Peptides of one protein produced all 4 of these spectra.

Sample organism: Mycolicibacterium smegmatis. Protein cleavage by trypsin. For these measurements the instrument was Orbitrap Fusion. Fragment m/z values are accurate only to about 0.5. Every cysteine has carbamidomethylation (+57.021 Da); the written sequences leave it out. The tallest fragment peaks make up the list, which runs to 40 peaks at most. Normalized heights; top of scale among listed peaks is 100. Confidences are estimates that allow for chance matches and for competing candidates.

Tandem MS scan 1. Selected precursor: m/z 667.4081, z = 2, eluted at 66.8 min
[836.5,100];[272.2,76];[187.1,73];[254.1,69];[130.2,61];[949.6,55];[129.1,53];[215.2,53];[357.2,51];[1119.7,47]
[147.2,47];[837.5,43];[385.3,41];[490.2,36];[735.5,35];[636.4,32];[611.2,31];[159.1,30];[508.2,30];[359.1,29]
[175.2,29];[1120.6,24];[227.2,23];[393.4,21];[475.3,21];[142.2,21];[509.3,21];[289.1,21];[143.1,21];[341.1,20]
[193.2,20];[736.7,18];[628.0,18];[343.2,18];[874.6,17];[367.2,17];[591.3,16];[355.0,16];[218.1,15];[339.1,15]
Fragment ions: 147.2 -> y1 | 393.4 -> y3 | 508.2 -> y4 | 636.4 -> y5 | 735.5 -> y6 | 836.5 -> y7 | 949.6 -> y8 | 475.3 -> y8²⁺ | 1119.7 -> y10 | 611.2 -> y11²⁺ | 215.2 -> b2 | 272.2 -> b3 | 385.3 -> b4 | 129.1 -> y1-H2O | 130.2 -> y1-NH3 | 254.1 -> b3-H2O | 367.2 -> b4-H2O | 187.1 -> a2 | 357.2 -> a4 | 736.7 -> y6 isotope | 837.5 -> y7 isotope | 1120.6 -> y10 isotope
Shortlist:
* LTGLITVKDFVK | 0.99

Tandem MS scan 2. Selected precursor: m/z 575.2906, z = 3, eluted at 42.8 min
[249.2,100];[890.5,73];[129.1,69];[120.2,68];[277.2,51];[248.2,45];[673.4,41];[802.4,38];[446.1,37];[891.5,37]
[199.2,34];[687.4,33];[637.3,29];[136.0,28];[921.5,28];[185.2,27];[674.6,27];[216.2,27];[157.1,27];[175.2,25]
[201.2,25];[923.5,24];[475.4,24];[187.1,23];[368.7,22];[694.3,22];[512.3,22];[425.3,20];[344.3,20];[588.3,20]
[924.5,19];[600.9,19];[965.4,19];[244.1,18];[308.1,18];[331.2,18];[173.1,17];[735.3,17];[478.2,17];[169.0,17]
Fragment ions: 248.2 -> y2 | 478.2 -> y4 | 694.3 -> y6 | 890.5 -> y8 | 446.1 -> y8²⁺ | 277.2 -> b2 | 673.4 -> b12²⁺ | 129.1 -> y1-H2O | 249.2 -> a2 | 120.2 -> imm(F) | 891.5 -> y8 isotope
Shortlist:
* FEVDQSKPVSEVMTK | 0.99

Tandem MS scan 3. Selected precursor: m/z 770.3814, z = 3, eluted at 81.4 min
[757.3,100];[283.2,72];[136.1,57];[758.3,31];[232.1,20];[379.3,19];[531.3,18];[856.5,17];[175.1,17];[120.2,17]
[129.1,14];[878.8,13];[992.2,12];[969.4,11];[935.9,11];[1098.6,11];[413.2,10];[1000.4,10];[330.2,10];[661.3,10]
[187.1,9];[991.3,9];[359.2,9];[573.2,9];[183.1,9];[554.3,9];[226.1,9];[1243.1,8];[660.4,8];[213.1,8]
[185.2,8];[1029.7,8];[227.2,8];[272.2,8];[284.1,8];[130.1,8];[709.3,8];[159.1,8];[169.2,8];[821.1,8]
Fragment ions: 175.1 -> y1 | 232.1 -> y2 | 531.3 -> y5 | 660.4 -> y6 | 757.3 -> y7 | 379.3 -> y7²⁺ | 856.5 -> y8 | 969.4 -> y9 | 821.1 -> y15²⁺ | 878.8 -> y16²⁺ | 935.9 -> y17²⁺ | 1000.4 -> y18²⁺ | 554.3 -> b4 | 283.2 -> a2 | 136.1 -> imm(Y) | 758.3 -> y7 isotope
Shortlist:
* YFQDDVLSEDKLVPEGIEGR | 0.99

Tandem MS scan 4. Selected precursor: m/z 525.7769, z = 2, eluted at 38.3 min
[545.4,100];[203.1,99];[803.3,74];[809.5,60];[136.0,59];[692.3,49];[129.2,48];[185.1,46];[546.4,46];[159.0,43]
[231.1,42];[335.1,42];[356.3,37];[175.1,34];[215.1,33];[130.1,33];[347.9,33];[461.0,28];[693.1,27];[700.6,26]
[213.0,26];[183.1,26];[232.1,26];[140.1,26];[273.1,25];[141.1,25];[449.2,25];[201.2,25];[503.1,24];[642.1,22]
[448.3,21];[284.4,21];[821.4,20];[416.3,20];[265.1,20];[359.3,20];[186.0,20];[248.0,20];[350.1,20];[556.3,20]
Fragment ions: 248.0 -> y2 | 335.1 -> y3 | 448.3 -> y4 | 545.4 -> y5 | 273.1 -> y5²⁺ | 692.3 -> y6 | 231.1 -> b2 | 803.3 -> b7 | 213.0 -> b2-H2O | 203.1 -> a2 | 546.4 -> y5 isotope | 693.1 -> y6 isotope
Shortlist:
* TEQFPLSTK | 0.99

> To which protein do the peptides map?
Inosine-5'-monophosphate dehydrogenase (guaB, I7G4D6).

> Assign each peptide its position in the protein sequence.
FEVDQSKPVSEVMTK (212-226), LTGLITVKDFVK (262-273), TEQFPLSTK (274-282), YFQDDVLSEDKLVPEGIEGR (479-498).

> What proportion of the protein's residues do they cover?
The sequence coverage is 56 of 564 residues, equal to 10%.